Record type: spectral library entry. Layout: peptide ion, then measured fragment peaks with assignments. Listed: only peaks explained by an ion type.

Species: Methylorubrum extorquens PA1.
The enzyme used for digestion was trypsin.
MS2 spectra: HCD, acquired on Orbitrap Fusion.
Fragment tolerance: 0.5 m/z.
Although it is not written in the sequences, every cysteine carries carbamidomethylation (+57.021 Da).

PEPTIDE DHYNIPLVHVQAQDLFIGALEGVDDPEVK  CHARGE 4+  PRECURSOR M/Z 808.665
120.18	42	imm(F)
253.03	10	b2
416.23	7	b3
472.26	39	y4
473.36	10	y4 isotope
530.23	9	b4
544.45	8	b14+++
643.50	9	b5
668.83	17	b17+++
687.86	39	b18+++
702.39	10	y6
816.23	17	b14++
858.43	42	y8
859.50	15	y8 isotope
872.65	100	b15++
946.26	95	b16++
969.51	7	y9-H2O
987.59	38	y9
988.53	14	y9 isotope
1002.89	7	b17++
1031.48	16	b18++
1123.39	7	b20++
1228.70	13	y12
Estimated probability: 0.99

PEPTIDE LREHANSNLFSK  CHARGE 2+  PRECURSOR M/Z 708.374
120.19	16	imm(F)
129.23	18	y1-H2O
147.17	20	y1
234.13	62	y2
381.15	43	y3
399.26	11	b3
461.79	76	b8++
518.45	95	b9++ or b4-H2O
536.40	11	b4
591.95	33	b10++
635.45	33	b11++
678.36	9	y6-NH3
699.63	100	precursor-H2O++
721.44	18	b6
922.59	23	b8
923.69	13	b8 isotope
1035.63	31	b9
1036.49	18	b9 isotope
1146.70	12	y10
1182.67	50	b10
1183.68	17	b10 isotope
1269.68	16	b11
Estimated probability: 0.99